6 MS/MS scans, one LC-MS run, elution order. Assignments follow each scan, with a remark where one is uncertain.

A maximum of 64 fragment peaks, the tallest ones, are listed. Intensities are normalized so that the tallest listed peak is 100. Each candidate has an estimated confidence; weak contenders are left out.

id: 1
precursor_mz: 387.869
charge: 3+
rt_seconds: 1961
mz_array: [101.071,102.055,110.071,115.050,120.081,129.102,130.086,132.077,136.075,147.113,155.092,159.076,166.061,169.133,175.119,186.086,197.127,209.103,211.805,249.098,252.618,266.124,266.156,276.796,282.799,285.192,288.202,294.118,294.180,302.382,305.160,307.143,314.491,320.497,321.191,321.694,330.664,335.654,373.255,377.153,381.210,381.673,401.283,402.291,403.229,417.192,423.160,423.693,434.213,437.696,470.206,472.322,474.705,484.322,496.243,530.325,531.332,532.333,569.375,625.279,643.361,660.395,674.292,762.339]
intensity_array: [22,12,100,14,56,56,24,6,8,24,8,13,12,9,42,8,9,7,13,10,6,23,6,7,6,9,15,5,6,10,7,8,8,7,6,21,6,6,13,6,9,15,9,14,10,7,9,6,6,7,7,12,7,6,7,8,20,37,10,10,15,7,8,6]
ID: GALM(ox)NEIQAAK - weak
Explained peaks: 147.113 y1; 530.325 y5; 129.102 y1-H2O; 130.086 y1-NH3; 321.191 y6-H2O²⁺; 101.071 a2; 102.055 Imm-E

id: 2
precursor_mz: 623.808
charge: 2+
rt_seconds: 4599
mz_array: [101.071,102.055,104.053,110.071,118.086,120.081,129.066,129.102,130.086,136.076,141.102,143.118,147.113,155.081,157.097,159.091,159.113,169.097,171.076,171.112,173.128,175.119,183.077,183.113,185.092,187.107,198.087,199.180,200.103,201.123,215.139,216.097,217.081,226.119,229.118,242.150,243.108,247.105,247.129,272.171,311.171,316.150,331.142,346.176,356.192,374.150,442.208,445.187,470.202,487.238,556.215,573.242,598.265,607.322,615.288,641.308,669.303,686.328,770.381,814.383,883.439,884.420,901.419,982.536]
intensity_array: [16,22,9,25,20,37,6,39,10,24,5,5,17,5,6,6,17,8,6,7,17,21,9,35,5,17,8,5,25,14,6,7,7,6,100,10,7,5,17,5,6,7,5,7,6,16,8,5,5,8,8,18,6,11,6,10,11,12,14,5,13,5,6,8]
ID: AQMNQIQSVEV - very strong
Theoretical neutral mass: 1245.6023 Da
Explained peaks: 118.086 y1; 247.129 y2; 200.103 b2; 331.142 b3; 445.187 b4; 573.242 b5; 686.328 b6; 814.383 b7; 901.419 b8; 229.118 y2-H2O; 183.077 b2-NH3; 556.215 b5-NH3; 669.303 b6-NH3; 615.288 prec-NH3²⁺; 316.150 internal-SVE; 356.192 internal-NQI; 374.150 internal-QMN; 487.238 internal-MNQI; 101.071 Imm-Q; 102.055 Imm-E; 104.053 Imm-M

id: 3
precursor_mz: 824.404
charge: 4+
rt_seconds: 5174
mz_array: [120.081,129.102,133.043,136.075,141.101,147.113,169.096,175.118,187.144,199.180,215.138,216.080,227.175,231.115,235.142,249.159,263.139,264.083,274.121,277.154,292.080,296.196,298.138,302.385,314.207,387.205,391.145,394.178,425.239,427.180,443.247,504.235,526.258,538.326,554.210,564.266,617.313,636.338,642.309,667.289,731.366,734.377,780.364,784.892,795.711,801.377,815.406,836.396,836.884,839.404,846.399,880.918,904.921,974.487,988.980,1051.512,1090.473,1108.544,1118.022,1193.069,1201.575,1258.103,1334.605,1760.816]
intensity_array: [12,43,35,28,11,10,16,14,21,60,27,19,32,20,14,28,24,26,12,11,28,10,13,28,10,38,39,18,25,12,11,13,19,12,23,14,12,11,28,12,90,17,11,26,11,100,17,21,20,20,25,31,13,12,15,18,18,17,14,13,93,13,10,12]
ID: ILC(cam)MVYIPAEESKPQETTETKDPEATASR - strong
Theoretical neutral mass: 3293.5796 Da
Explained peaks: 175.118 y1; 731.366 y7; 846.399 y8; 974.487 y9; 1760.816 y16; 880.918 y16²⁺; 1201.575 y22²⁺; 801.377 y22³⁺; 1258.103 y23²⁺; 227.175 b2; 387.205 b3; 617.313 b5; 780.364 b6; 1193.069 y22-NH3²⁺; 199.180 a2; 141.101 internal-PA-CO; 169.096 internal-PA; 231.115 internal-MV; 235.142 internal-VY-CO; 249.159 internal-YI-CO; 263.139 internal-VY; 264.083 internal-C(cam)M-CO; 274.121 internal-LC(cam); 277.154 internal-YI; 292.080 internal-C(cam)M; 298.138 internal-PAE; 391.145 internal-C(cam)MV; 394.178 internal-MVY; 427.180 internal-PAEE; 504.235 internal-LC(cam)MV; 554.210 internal-C(cam)MVY; 642.309 internal-PAEESK; 133.043 Imm-C(cam); 136.075 Imm-Y

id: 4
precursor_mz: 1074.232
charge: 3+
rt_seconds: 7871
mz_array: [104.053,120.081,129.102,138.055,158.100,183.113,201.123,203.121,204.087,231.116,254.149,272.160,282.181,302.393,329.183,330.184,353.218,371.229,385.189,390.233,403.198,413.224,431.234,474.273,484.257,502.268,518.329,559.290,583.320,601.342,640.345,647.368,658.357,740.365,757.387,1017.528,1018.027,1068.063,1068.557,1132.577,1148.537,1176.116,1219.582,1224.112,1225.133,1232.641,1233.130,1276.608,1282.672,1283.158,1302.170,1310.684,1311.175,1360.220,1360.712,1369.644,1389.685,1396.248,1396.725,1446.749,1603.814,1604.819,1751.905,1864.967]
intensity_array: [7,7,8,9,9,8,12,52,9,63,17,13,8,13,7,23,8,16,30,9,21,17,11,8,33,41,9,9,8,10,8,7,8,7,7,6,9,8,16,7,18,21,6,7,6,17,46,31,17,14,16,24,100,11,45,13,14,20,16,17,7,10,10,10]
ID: MVVTAVGVNSQTGIIFTLLGAGGEEEEKKDK - very strong
Theoretical neutral mass: 3219.6697 Da
Explained peaks: 390.233 y3; 518.329 y4; 647.368 y5; 1148.537 y10; 1219.582 y11; 1276.608 y12; 1389.685 y13; 1603.814 y15; 1017.528 y19²⁺; 1068.063 y20²⁺; 1232.641 y23²⁺; 1310.684 y25²⁺; 1360.220 y26²⁺; 231.116 b2; 330.184 b3; 431.234 b4; 502.268 b5; 601.342 b6; 658.357 b7; 129.102 y1-H2O; 1224.112 y23-NH3²⁺; 1302.170 y25-NH3²⁺; 413.224 b4-H2O; 484.257 b5-H2O; 583.320 b6-H2O; 640.345 b7-H2O; 203.121 a2; 474.273 a5; 1068.557 prec-NH3³⁺; 183.113 internal-VT-H2O; 201.123 internal-VT; 254.149 internal-VTA-H2O; 272.160 internal-VTA; 329.183 internal-TAVG; 371.229 internal-VVTA; 104.053 Imm-M; 120.081 Imm-F; 1018.027 y19²⁺+i; 1233.130 y23²⁺+i; 1604.819 y15+i

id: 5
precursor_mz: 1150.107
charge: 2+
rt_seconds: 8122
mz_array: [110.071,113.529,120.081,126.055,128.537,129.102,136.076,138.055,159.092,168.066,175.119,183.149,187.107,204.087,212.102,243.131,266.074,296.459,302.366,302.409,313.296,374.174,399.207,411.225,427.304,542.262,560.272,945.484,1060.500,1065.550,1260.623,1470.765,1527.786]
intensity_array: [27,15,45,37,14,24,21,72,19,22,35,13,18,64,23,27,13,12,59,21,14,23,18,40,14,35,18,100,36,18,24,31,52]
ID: ELMVSVLGPLSIDPNMLNTQK - strong
Theoretical neutral mass: 2298.1963 Da
Explained peaks: 945.484 y8; 1060.500 y9; 1260.623 y11; 1470.765 y13; 1527.786 y14; 243.131 b2; 374.174 b3; 560.272 b5; 129.102 y1-H2O; 542.262 b5-H2O

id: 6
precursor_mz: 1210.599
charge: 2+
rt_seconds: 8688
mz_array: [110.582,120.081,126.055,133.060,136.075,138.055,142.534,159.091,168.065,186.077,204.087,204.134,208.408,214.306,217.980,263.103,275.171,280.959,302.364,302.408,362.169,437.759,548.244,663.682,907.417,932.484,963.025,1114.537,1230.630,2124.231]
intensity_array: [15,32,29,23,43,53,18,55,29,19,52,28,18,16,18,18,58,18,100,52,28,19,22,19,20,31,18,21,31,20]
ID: FDVWSNDVNLANLMEQLGVAGK - strong
Theoretical neutral mass: 2419.1842 Da
Explained peaks: 204.134 y2; 275.171 y3; 932.484 y9; 1230.630 y12; 263.103 b2; 362.169 b3; 548.244 b4; 120.081 Imm-F; 159.091 Imm-W

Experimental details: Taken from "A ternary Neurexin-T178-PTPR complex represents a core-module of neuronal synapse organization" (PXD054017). The study covers Mus musculus and Rattus norvegicus. Sample details: material: brain membrane fraction; treatment: none (input membranes); method: Q Exactive HF-X, HCD top25. The sample was digested using trypsin. Ion dissociation was performed by HCD.